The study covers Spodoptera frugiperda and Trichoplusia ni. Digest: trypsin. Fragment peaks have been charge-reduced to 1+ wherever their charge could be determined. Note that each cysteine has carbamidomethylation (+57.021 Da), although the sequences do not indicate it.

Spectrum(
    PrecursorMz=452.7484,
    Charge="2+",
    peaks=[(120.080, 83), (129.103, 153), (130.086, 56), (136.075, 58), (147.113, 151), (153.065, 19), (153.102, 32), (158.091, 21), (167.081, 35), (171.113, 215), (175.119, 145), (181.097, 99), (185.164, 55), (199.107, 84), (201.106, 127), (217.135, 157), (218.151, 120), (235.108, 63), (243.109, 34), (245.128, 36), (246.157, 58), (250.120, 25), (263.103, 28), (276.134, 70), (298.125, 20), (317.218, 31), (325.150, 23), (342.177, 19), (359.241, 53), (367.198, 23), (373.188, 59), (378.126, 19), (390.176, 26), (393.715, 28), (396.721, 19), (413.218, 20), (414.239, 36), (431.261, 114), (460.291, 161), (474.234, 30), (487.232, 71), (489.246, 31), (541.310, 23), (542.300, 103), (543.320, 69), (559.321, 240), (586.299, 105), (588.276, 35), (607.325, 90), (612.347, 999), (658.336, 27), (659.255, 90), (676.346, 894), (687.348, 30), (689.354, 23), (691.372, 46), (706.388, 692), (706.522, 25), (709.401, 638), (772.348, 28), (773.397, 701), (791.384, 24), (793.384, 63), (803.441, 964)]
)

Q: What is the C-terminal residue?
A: Lysine, symbol K.

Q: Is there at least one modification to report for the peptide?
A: No, none.

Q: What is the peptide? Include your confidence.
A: TPFQNVAK [very strong]

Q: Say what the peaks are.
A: 803.441 y7, 706.388 y6, 559.321 y5, 171.113 a2, 129.103 y1-H2O, 147.113 y1, 218.151 y2, 431.261 y4, 586.299 internal PFQNV, 542.300 y5-NH3, 181.097 b2-H2O, 199.107 b2, 120.080 F immonium, 487.232 internal PFQN, 373.188 internal PFQ, 130.086 y1-NH3, 414.239 y4-NH3, 588.276 b5, 489.246 internal FQNV, 317.218 y3, 687.348 b6, 474.234 b4, 393.715 y7-NH3²⁺, 390.176 internal FQN, 689.354 y6-NH3, 342.177 internal QNV

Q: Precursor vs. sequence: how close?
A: The calculated m/z comes out at 452.7480, for an error of +0.9 ppm.

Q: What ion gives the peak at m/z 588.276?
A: It is b5 at m/z 588.276: the first 5 residues (TPFQN), charge 1+.

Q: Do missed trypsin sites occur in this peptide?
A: No, none.